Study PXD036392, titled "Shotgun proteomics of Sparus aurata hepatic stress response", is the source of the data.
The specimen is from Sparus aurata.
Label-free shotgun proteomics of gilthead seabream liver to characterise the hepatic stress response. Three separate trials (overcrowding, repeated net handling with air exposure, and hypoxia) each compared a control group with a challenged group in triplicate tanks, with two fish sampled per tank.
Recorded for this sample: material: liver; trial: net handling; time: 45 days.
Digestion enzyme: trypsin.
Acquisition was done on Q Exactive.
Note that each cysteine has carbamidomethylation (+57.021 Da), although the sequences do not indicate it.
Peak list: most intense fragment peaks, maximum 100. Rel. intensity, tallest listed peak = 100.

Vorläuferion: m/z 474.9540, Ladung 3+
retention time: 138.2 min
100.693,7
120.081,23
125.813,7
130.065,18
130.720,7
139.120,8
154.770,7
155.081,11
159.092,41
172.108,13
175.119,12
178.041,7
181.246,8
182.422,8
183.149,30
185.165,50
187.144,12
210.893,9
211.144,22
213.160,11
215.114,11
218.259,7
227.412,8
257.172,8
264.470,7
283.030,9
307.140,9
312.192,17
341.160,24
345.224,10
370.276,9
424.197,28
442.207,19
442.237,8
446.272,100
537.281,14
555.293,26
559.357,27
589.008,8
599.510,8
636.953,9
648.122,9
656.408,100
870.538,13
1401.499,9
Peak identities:
175.119	y1 +R
345.224	y3 +IG
446.272	y4 +T
559.357	y5 +I
656.408	y6 +P
870.538	y8 +TL
213.160	b2 +LV
215.114	y2-NH3
185.165	a2
155.081	int(PG)
183.149	int(LP-CO)
211.144	int(LP)
312.192	int(TLP)
341.160	int(PGW)
442.207	int(PGWT)
555.293	int(PGWTL)
159.092	imm(W)
Sequence: LVPGWTLPITIGR [99%]
Molecular formula: C68H111N17O16
Calculated mass: 1421.8395 Da
Precursor error: +0.5 ppm
Matched intensity: 65%
Backbone bonds with an ion: 7 of 12
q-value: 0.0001
Source protein: isocitrate dehydrogenase (NADP(+)) (IDH2, A0A671WT70)
Precursor neutral mass: 1421.840 Da